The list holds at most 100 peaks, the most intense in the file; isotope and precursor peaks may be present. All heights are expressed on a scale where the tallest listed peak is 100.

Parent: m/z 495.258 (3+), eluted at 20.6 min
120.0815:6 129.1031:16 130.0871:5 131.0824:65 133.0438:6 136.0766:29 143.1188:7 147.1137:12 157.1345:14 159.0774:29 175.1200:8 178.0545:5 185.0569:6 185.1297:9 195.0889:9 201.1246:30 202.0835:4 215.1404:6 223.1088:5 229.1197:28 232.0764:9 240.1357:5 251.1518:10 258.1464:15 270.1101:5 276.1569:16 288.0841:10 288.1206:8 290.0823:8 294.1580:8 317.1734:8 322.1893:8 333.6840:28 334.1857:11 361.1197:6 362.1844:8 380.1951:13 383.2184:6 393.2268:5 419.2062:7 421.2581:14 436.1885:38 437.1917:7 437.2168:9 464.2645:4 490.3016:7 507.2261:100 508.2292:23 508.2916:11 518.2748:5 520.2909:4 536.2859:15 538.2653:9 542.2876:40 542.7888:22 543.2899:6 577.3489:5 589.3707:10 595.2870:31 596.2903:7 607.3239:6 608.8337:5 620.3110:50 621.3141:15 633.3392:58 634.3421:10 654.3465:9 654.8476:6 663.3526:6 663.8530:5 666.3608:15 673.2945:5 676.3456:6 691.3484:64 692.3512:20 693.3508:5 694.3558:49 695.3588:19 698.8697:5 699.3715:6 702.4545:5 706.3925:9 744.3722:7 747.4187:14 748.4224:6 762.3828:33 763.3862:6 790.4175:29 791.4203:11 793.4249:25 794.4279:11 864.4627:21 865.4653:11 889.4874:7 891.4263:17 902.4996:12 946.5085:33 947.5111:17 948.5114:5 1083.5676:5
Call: SAEIHGVVAIAC[Carbamidomethyl]EK, 0.99
Mods: carbamidomethylation on C12
Molecular formula: C63H106N18O21S
Monoisotopic mass: 1482.7501 Da
Explained intensity: 68%
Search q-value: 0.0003
Protein match: DUF116 domain-containing protein (KsCSTR_40260, Q1Q7Q0)
Taxon: Kuenenia stuttgartiensis
Neutral mass: 1482.752 Da
Stretches of unproven order: none
Ion assignments: {"147.1137": "y1", "276.1569": "y2", "436.1885": "y3", "507.2261": "y4", "620.3110": "y5", "691.3484": "y6", "790.4175": "y7", "889.4874": "y8", "946.5085": "y9", "1083.5676": "y10", "542.2876": "y10^2+", "663.3526": "y12^2+", "698.8697": "y13^2+", "159.0774": "b2", "288.1206": "b3", "538.2653": "b5", "595.2870": "b6", "694.3558": "b7", "793.4249": "b8", "864.4627": "b9", "129.1031": "y1-18", "130.0871": "y1-17", "258.1464": "y2-18", "654.3465": "y12-18^2+", "270.1101": "b3-18", "676.3456": "b7-18", "131.0824": "a2", "666.3608": "a7", "157.1345": "internal-AI-28", "185.1297": "internal-AI", "195.0889": "internal-HG", "232.0764": "internal-AC[Carbamidomethyl]", "251.1518": "internal-IH", "290.0823": "internal-C[Carbamidomethyl]E", "294.1580": "internal-HGV", "361.1197": "internal-AC[Carbamidomethyl]E", "362.1844": "internal-EIH-18", "380.1951": "internal-EIH", "393.2268": "internal-HGVV", "437.2168": "internal-EIHG", "133.0438": "immonium C(cam)", "437.1917": "y3 isotope", "508.2292": "y4 isotope", "542.7888": "y10^2+ isotope", "543.2899": "y10^2+ 2nd isotope", "596.2903": "b6 isotope", "621.3141": "y5 isotope", "654.8476": "y12-18^2+ isotope", "663.8530": "y12^2+ isotope", "692.3512": "y6 isotope", "693.3508": "y6 2nd isotope", "695.3588": "b7 isotope", "699.3715": "y13^2+ isotope", "791.4203": "y7 isotope", "794.4279": "b8 isotope", "865.4653": "b9 isotope", "947.5111": "y9 isotope", "948.5114": "y9 2nd isotope"}
Likely also present: VEEPDVFR, 2+, precursor 495.75. Ions: y1 175.1200, b2 229.1197, y2 322.1893, y3 421.2581, y4 536.2859, y5 633.3392, y6 762.3828, y7 891.4263

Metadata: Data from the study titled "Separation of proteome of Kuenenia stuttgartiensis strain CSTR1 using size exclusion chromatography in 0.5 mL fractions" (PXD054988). Sample species: Candidatus Kuenenia stuttgartensis. The sample: run type: fraction series; strain: CSTR1; material: cell extract; extract: size exclusion fraction F3 (0.5 mL); fraction: F3. The protein sample was treated with trypsin for digestion. Spectra from Orbitrap Fusion, fragmentation method HCD.